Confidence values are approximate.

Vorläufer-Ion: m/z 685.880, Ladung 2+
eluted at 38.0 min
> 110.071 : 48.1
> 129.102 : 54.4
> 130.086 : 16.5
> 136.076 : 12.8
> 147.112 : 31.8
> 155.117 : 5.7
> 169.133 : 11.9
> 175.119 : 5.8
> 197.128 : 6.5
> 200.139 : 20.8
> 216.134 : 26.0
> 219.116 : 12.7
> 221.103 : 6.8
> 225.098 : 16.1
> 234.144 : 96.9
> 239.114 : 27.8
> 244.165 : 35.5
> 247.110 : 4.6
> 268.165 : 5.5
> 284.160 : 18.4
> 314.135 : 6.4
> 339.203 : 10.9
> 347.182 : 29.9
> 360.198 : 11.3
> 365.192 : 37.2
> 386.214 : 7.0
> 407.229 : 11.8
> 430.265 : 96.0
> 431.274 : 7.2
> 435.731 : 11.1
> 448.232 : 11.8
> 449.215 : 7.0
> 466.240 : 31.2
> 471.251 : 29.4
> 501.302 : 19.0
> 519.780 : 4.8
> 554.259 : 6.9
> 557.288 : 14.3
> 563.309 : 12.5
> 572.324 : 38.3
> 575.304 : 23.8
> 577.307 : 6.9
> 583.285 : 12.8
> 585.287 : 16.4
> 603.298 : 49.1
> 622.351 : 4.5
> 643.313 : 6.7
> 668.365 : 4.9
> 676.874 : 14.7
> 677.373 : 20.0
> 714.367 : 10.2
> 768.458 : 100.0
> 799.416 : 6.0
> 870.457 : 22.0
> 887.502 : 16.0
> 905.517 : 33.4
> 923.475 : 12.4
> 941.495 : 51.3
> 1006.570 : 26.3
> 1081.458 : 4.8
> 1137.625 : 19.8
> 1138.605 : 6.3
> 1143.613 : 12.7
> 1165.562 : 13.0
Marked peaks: 147.112 is y1 +K | 234.144 is y2 +S | 430.265 is y4 +PV | 501.302 is y5 +A | 768.458 is y8 +PVA | 905.517 is y9 +H | 1006.570 is y10 +T | 365.192 is b3 +NLH | 466.240 is b4 +T | 603.298 is b5 +H | 799.416 is b7 +PV | 870.457 is b8 +A | 435.731 is b8++ | 941.495 is b9 +A | 471.251 is b9++ | 519.780 is b10++ +P | 129.102 is y1-H2O | 130.086 is y1-NH3 | 216.134 is y2-H2O | 887.502 is y9-H2O | 563.309 is y11-H2O++ | 347.182 is b3-H2O | 448.232 is b4-H2O | 449.215 is b4-NH3 | 585.287 is b5-H2O | 923.475 is b9-H2O | 200.139 is a2 | 575.304 is a5 | 676.874 is precursor-H2O++ | 677.373 is precursor-NH3++ | 169.133 is PV-CO internal | 197.128 is PV internal | 221.103 is HT-H2O internal | 239.114 is HT internal | 268.165 is PVA internal | 284.160 is PVS internal | 339.203 is PVAA internal | 110.071 is imm H
Rank 1: NLHTHPVAAPVSK (99%)
Calculated monoisotopic mass: 1369.7466 Da | Explained intensity: 78% | Backbone bonds with an ion: 9 of 12 | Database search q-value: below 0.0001 | Source protein: Dolichyl-phosphate-mannose--protein mannosyltransferase 2 (PMT2, P31382) | Position in protein: 426-438 | Residues whose order the peaks leave open: N1-H3, P6-V7

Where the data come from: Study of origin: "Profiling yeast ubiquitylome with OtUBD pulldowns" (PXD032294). Organism of origin: Saccharomyces cerevisiae. Recorded for this sample: material: whole cell lysate, affinity pulldown eluate; medium: YPD; time: mid-exponential phase. The peptides result from digestion with trypsin. The data come from Q Exactive.